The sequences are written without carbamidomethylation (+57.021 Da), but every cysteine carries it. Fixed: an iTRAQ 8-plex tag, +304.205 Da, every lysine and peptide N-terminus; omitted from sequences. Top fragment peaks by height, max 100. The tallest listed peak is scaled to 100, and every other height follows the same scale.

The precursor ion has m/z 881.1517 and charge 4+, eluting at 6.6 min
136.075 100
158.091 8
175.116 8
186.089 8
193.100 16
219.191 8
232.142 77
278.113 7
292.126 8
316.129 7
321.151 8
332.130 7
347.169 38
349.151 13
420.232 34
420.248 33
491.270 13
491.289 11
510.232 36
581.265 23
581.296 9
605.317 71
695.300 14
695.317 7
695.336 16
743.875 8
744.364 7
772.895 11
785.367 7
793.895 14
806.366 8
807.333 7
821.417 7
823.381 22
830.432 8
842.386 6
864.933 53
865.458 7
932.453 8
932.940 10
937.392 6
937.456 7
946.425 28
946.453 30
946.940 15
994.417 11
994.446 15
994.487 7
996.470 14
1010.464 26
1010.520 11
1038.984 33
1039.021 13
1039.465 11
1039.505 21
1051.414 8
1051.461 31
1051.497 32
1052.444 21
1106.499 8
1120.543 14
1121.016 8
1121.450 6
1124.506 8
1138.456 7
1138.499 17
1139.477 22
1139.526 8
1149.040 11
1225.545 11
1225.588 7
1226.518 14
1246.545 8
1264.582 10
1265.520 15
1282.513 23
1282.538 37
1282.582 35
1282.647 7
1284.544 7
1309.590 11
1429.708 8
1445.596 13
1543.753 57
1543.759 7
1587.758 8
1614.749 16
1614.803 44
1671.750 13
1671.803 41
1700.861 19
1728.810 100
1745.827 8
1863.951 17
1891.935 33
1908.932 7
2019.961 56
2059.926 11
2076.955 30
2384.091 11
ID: DANPGASGR(me)GGGGGGGAGGYQGYGSSGGNQNAYDGR
Match confidence: 75%
Runners-up: anything else [25%]
Measured neutral mass: 3520.578 Da
Matched peaks: 136.075 [imm. Y]; 158.091 [y1-NH3]; 175.116 [y1]; 186.089 [AN internal]; 232.142 [y2]; 278.113 [GGY internal]; 347.169 [y3]; 349.151 [GYQ internal]; 420.232 [b1]; 491.270 [b2]; 510.232 [y4]; 581.265 [y5]; 605.317 [b3]; 695.317 [y6]; 743.875 [b15++]; 807.333 [y16-NH3++]; 823.381 [y7]; 830.432 [b6]; 864.933 [b19++]; 937.456 [b20-H2O++]; 946.453 [b20++]; 994.446 [y9]; 1010.464 [b21++]; 1038.984 [b22++]; 1051.461 [y10]; 1120.543 [b23++]; 1121.450 [y11-NH3]; 1138.499 [y11]; 1149.040 [b24++]; 1264.582 [b27++]; 1265.520 [y13-NH3]; 1282.538 [y13]; 1429.708 [b14]; 1445.596 [y14]; 1543.753 [b16]; 1614.803 [b17]; 1671.803 [b18]; 1728.810 [b19]; 2019.961 [b21]; 2059.926 [b22-NH3]; 2076.955 [b22]; 2384.091 [b25]

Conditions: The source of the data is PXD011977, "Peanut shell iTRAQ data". The sample under study is from Arachis hypogaea. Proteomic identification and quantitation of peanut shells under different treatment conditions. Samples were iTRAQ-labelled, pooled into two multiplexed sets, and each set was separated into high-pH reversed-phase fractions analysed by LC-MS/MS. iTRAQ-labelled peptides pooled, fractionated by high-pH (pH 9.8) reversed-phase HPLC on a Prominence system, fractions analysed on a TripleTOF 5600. The sample: run type: fraction series; material: shell; extract: high-pH reversed-phase peptide fraction; itraq channels: mixed treatment conditions. Digestion protease: trypsin. Instrument: TripleTOF 5600.